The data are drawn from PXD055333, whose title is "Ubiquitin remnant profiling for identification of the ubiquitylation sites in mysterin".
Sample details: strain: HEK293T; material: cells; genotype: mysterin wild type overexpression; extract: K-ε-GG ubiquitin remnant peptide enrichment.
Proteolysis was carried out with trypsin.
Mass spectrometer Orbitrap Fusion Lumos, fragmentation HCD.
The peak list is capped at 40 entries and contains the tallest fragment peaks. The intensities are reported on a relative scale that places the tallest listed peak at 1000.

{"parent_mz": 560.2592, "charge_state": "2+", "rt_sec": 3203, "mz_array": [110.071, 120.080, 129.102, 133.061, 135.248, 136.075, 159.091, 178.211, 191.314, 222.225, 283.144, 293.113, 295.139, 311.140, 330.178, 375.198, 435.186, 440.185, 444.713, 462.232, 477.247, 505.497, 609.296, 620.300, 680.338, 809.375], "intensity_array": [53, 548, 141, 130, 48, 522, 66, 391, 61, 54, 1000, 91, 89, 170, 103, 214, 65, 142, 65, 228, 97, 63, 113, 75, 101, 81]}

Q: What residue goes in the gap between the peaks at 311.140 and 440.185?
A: The observed gap, 129.045, agrees with the residue mass of glutamate (E), 129.043.

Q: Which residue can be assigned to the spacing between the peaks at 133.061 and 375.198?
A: Between the peaks lies a gap of 242.137, matching lysine (K) with a diglycine remnant of ubiquitin, for which the residue mass is 242.138.

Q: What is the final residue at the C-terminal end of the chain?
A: N, asparagine.

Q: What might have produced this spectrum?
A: FYEAFSK[GG]N
Chance of being right: 99%

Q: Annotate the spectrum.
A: Imm-F (120.080), y1 (133.061), Imm-Y (136.075), a2 (283.144), internal YE (293.113), b2 (311.140), internal SK[GG] (330.178), y2 (375.198), internal EAFS (435.186), b3 (440.185), y3 (462.232), internal FSK[GG] (477.247), y4 (609.296), y5 (680.338), y6 (809.375)

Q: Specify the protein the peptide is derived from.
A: Heat shock protein HSP 90-beta (HSP90AB1, P08238), residues 429 to 436.

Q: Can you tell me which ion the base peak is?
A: The annotation at m/z 283.144 is a2, which stands for the first 2 residues (FY), charge 1+, minus CO.

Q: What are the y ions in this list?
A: y1, y2, y3, y4, y5 and y6.

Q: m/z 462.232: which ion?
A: Ion y3 is the peak at m/z 462.232: the last 3 residues (SKN), charge 1+.